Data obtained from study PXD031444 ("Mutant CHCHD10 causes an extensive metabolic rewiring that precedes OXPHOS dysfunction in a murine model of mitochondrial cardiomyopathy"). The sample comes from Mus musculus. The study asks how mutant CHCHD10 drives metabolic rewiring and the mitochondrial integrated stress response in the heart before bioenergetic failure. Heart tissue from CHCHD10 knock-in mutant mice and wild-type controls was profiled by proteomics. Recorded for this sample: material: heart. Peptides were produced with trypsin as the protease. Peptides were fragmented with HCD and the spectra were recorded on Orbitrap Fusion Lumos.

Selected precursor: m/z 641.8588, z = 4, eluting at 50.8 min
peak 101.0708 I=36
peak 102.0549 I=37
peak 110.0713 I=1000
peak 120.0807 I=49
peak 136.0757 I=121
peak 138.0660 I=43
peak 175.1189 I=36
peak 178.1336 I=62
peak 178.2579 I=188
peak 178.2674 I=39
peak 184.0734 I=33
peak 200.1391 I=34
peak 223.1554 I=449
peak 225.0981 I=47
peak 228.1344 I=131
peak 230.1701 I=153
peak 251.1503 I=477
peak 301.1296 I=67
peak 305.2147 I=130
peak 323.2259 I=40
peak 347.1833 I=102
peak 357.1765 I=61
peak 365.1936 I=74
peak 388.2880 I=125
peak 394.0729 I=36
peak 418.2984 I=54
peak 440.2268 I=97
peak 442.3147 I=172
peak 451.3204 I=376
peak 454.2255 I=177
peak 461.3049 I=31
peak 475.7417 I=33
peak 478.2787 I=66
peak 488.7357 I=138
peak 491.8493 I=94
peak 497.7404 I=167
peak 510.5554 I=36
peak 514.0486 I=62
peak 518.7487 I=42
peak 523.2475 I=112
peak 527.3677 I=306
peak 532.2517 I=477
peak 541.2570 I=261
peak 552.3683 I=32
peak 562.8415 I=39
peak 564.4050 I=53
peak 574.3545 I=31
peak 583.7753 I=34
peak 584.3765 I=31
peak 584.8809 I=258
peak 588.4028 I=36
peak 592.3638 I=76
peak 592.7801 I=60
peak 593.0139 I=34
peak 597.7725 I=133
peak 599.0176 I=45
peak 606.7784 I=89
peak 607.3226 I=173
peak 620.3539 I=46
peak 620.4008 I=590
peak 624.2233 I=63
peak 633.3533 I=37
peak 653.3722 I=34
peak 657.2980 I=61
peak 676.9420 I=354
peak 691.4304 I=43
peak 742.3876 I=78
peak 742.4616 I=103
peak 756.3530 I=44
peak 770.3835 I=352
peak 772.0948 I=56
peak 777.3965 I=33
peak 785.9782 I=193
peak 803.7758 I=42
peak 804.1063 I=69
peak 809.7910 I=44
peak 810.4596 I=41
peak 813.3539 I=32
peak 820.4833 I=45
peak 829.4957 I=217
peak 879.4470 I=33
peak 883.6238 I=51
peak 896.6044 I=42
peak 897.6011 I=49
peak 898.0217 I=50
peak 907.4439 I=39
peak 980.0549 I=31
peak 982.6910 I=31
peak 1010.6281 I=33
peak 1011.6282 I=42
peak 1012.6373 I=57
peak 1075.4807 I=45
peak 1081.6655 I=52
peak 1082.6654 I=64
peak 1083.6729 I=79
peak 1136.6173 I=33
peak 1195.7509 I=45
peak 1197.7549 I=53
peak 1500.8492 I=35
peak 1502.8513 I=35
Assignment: HLNLEYHSSMIADAVK[TMTpro]K[TMTpro], 99%
Modified residues: a TMTpro tag on K16 and a TMTpro tag on K17
Chemical formula: C102[13C]14H188N26[15N]4O32S
Bond coverage: 16 of 16
Protein: Isocitrate dehydrogenase [NAD] subunit, mitochondrial (Idh3b, Q91VA7)
Protein positions: 334-350
Measured neutral mass: 2563.406 Da
Ions assigned: immonium E at 102.05 | immonium H at 110.07 | immonium Y at 136.08 | int LN-CO at 200.14 | a2 at 223.16 | int HS at 225.10 | int LN at 228.13 | b2 at 251.15 | int YH at 301.13 | cleaved tag at 305.21 | b3-H2O at 347.18 | int NLE at 357.18 | b3 at 365.19 | y2²⁺ at 442.31 | y1 at 451.32 | b7²⁺ at 454.23 | b4 at 478.28 | b8-H2O²⁺ at 488.74 | y3²⁺ at 491.85 | b8²⁺ at 497.74 | y4²⁺ at 527.37 | b9-H2O²⁺ at 532.25 | b9²⁺ at 541.26 | y5²⁺ at 584.88 | b10-H2O²⁺ at 597.77 | y11³⁺ at 599.02 | b10²⁺ at 606.78 | b5 at 607.32 | y6²⁺ at 620.40 | y12³⁺ at 653.37 | y7²⁺ at 676.94 | a6 at 742.39 | y8²⁺ at 742.46 | b13²⁺ at 756.35 | b6 at 770.38 | y15³⁺ at 772.09 | y9²⁺ at 785.98 | y16³⁺ at 809.79 | y10-H2O²⁺ at 820.48 | y10²⁺ at 829.50 | a7 at 879.45 | y2 at 883.62 | y11²⁺ at 898.02 | b7 at 907.44 | y3 at 982.69